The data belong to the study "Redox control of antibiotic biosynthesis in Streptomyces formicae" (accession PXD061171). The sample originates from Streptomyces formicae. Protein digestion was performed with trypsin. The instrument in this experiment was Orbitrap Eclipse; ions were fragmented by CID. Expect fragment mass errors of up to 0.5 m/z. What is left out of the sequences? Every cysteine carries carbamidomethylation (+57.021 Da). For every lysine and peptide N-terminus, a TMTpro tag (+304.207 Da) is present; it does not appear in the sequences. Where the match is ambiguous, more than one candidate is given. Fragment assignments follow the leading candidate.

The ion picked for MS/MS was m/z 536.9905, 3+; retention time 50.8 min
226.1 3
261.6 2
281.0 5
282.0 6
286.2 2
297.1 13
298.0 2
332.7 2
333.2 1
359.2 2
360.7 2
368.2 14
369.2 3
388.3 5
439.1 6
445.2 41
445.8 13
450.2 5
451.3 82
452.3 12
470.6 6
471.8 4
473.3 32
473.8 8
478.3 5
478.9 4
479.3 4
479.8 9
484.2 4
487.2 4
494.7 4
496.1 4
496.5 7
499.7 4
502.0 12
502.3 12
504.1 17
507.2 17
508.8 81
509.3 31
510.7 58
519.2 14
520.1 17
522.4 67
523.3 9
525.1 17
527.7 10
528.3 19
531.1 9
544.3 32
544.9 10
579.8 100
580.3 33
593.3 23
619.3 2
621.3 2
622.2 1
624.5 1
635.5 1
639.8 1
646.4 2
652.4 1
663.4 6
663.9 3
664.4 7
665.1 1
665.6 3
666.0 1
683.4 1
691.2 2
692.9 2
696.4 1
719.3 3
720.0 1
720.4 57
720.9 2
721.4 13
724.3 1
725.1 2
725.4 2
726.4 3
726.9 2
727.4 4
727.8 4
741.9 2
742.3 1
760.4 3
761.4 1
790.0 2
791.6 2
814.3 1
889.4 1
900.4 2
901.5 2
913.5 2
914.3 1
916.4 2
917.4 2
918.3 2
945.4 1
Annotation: [(451.3, "y(1)"), (522.4, "y(2)"), (593.3, "y(3)"), (664.4, "y(4)"), (368.2, "y(5)(2+)"), (445.2, "y(7)(2+)"), (494.7, "y(8)(2+)"), (621.3, "b(4)"), (720.4, "b(5)"), (473.3, "b(8)(2+)"), (508.8, "b(9)(2+)"), (544.3, "b(10)(2+)"), (579.8, "b(11)(2+)"), (646.4, "y(4)-18"), (531.1, "parent-18(3+)"), (452.3, "y(1)+i")]
Proposed peptide: STAGVPGAAAAK
Assignment confidence: confident
Chemical formula: C58[13C]14H123N15[15N]4O21
Monoisotopic mass: 1607.9492 Da
Error: +0.3 ppm
Backbone bonds with an ion: 7 of 11
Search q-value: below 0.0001
From protein: Putative integrin-like protein (KY5_0217c, A0A291Q161)
Location: 103-114
Observed mass: 1607.950 Da